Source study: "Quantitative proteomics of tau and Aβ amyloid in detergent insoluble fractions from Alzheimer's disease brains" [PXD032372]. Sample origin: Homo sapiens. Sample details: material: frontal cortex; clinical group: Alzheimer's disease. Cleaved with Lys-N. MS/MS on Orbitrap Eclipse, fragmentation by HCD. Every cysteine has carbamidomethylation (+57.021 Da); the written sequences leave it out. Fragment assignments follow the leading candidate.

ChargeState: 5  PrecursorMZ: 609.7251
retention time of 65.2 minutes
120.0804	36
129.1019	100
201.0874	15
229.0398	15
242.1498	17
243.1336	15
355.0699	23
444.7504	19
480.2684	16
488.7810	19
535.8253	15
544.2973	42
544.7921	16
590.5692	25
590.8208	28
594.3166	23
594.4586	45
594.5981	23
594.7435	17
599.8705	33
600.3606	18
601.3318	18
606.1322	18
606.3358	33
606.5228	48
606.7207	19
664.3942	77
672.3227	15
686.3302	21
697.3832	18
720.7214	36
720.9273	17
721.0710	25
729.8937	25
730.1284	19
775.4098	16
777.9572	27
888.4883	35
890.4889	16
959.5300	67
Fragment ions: 535.8253 (y9++), 599.8705 (y10++), 664.3942 (y11++), 720.9273 (y12++), 777.9572 (y13++), 720.7214 (y18+++), 686.3302 (b6), 672.3227 (b12++), 606.1322 (parent-H2O^5), 120.0804 (imm F), 606.3358 (parent-H2O^5 M+1)
Matches:
1. KAEEIDAKAEEEFNIEKGRLVQTQRL (probable)
Modified residues: none | Calculated monoisotopic mass: 3043.5938 Da | Matched intensity: 30% | Backbone bonds with an ion: 8 of 25 | Neutral mass: 3043.589 Da | Residues the ladder does not order: K1-D6, A7-K8, A9-E12, G18-L26